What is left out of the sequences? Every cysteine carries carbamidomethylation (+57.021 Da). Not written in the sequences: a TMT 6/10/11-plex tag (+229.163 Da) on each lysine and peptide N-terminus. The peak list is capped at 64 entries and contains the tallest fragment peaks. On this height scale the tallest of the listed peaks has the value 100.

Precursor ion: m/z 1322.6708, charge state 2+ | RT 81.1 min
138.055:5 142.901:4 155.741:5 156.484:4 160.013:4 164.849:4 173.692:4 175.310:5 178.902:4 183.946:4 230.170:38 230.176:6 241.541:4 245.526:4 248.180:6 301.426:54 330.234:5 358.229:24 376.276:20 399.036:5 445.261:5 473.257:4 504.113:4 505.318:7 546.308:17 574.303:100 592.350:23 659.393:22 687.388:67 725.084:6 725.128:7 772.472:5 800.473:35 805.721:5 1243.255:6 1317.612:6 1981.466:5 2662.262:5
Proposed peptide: QSEIIPQLM[Oxidation]SECEYVSEK [90%]
Chemical formula: C108[13C]8H188N24[15N]2O39S2 | Precursor error: +3.5 ppm | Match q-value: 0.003 | Protein match: Homer protein homolog 2 (Homer2, Q9QWW1) | Protein's organism: Mus musculus | Residues whose order the peaks leave open: P6-V15
Annotation: intact tag 230.170, a(1) 330.234, b(1) 358.229, y(1) 376.276, b(2) 445.261, y(2) 505.318, a(3) 546.308, b(3) 574.303, y(3) 592.350, a(4) 659.393, b(4) 687.388, a(5) 772.472, b(5) 800.473

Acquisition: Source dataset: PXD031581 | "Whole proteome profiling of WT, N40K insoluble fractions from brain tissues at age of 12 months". The sample derives from Mus musculus. Experimental condition: run type: fraction series; material: hippocampus; time: 12 months of age; extract: RIPA-insoluble fraction (8 M urea, 2% SDS); tmt mix: wild type and N40K transgenic; fraction: 33. The protease here was trypsin. The instrument was Q Exactive HF, and the fragmentation method was HCD.